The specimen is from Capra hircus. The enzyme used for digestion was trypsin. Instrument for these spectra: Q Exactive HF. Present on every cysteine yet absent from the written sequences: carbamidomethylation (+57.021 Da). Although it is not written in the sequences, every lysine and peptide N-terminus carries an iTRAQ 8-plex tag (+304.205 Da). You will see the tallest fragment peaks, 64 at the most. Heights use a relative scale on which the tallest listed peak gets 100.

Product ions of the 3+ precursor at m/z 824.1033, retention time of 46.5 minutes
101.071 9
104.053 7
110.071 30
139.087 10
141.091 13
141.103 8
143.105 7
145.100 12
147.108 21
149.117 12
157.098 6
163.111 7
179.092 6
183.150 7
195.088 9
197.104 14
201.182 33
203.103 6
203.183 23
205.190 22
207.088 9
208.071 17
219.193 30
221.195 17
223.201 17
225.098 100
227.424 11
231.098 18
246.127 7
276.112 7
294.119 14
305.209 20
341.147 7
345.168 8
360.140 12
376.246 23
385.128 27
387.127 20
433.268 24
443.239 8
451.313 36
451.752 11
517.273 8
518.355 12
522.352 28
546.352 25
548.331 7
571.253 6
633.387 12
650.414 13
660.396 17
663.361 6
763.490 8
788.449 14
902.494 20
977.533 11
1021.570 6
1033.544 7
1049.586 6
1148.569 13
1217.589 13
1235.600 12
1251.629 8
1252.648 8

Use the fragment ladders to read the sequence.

The precursor is at m/z 824.1033, its charge is 3+, and its neutral mass is 2469.288 Da.

We read the y series from the C-terminus, starting from water plus a proton (19.018):
y1 451.313: +432.295 = K(+304.21)
y2 522.352: +71.039 = A
y3 650.414: +128.062 = Q
y4 763.490: +113.076 = L/I
y6 1021.570: +258.080 = possibly E + E
What remains between the final y ion and the whole peptide (MH+)? 1448.73 = an unread stretch

The b ladder begins at 1.007 (a proton) and is read from the N-terminus:
b1 376.246: +375.239 = A with the terminal +304.21
b2 433.268: +57.022 = G
b3 546.352: +113.084 = L/I
b4 660.396: +114.044 = N
b5 788.449: +128.053 = Q
b6 902.494: +114.045 = N
b7 1033.544: +131.050 = M
b8 1148.569: +115.025 = D
b9 1235.600: +87.031 = S

From b 1235.600, y 1021.570 and the neutral mass: 214.13 = a gap that fits L/I + T (order open)

Together the steps give AGLNQNMDS[214.13][258.080]LQAK, with each open stretch written as its mass. Each L may be isoleucine.

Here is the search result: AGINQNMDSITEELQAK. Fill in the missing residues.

214.13 = IT (calculated 214.132)
258.080 = EE (calculated 258.085)
The peptide's calculated mass is 2469.299 Da.

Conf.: 99%
Ions assigned:
  451.31 y1
  522.35 y2
  650.41 y3
  763.49 y4
  1021.57 y6
  376.25 b1
  433.27 b2
  546.35 b3
  660.40 b4
  788.45 b5
  902.49 b6
  1033.54 b7
  1148.57 b8
  1235.60 b9
  633.39 y3-NH3
  1217.59 b9-H2O
  518.36 a3
  360.14 internal TEE
  101.07 imm. Q
  104.05 imm. M
  305.21 tag ion